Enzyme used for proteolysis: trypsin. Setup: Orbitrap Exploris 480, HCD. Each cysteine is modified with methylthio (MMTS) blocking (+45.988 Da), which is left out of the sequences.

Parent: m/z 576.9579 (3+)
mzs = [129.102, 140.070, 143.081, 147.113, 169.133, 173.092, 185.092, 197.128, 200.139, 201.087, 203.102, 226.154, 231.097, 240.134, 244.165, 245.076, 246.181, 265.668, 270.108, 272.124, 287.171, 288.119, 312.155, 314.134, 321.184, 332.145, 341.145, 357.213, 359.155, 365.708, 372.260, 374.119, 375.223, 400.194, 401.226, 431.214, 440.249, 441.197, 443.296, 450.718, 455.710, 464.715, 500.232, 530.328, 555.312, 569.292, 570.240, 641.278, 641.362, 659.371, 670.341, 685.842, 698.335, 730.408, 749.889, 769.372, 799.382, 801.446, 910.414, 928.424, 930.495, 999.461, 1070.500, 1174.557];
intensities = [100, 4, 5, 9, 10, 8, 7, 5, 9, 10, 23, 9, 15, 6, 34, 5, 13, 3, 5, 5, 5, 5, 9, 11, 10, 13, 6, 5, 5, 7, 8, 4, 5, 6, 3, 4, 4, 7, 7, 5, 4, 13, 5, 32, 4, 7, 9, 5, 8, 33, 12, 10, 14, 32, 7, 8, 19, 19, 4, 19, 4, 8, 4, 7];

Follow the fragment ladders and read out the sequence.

The precursor, m/z 576.9579 with charge state 3+, has neutral mass 1727.852 Da.

y fragments, read from the C-terminus, starting with one water and one proton (19.018):
y1 147.113: +128.095 = K
y2 244.165: +97.052 = P
y3 372.260: +128.095 = K
y4 443.296: +71.036 = A
y5 530.328: +87.032 = S
y6 659.371: +129.043 = E
y7 730.408: +71.037 = A
y8 801.446: +71.038 = A
y9 930.495: +129.049 = E
y11 1174.557: +244.062 = tentatively D + E, order unknown
From the end of the y ladder to the whole peptide (MH+): 554.30 = residues not identified by this step

Stepping through the b ions from the N-terminus, beginning from a proton (1.007):
b2 231.097: +230.090 = tentatively E + T, or M + V, order unknown
b ion 555.312: +324.215 = residues not identified by this step
b ion 670.341: +115.029 = D
b ion 799.382: +129.041 = E
b ion 928.424: +129.042 = E
b ion 999.461: +71.037 = A
b ion 1070.500: +71.039 = A

So far the sequence reads [230.090 Da][324.215 Da]DEEAAESAKPK, with masses in place of the unread parts.

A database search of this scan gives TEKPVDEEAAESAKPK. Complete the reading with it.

230.090 = TE (calculated 230.090)
324.215 = KPV (calculated 324.216)
Total: 1727.858 Da calculated, 1727.852 Da from the precursor.

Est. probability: 99%
Fragment assignments:
* 129.102 = y1-H2O
* 143.081 = internal AA
* 147.113 = y1
* 169.133 = internal PV-CO
* 173.092 = internal EA-CO
* 197.128 = internal PV
* 200.139 = internal AK
* 201.087 = internal EA
* 203.102 = a2
* 226.154 = y2-H2O
* 231.097 = b2
* 244.165 = y2
* 245.076 = internal DE
* 265.668 = y5²⁺
* 270.108 = internal AES-H2O
* 272.124 = internal EAA
* 287.171 = internal SAK
* 288.119 = internal AES
* 312.155 = internal PVD
* 321.184 = y6-H2O²⁺
* 359.155 = internal AAES
* 365.708 = y7²⁺
* 372.260 = y3
* 374.119 = internal DEE
* 400.194 = b7²⁺
* 401.226 = y8²⁺
* 440.249 = internal KPVD
* 441.197 = internal PVDE
* 443.296 = y4
* 455.710 = b8-H2O²⁺
* 464.715 = b8²⁺
* 500.232 = b9²⁺
* 530.328 = y5
* 555.312 = b5
* 570.240 = internal PVDEE
* 641.278 = internal PVDEEA
* 641.362 = y6-H2O
* 659.371 = y6
* 670.341 = b6
* 685.842 = y13²⁺
* 730.408 = y7
* 749.889 = y14²⁺
* 799.382 = b7
* 801.446 = y8
* 910.414 = b8-H2O
* 928.424 = b8
* 930.495 = y9
* 999.461 = b9
* 1070.500 = b10
* 1174.557 = y11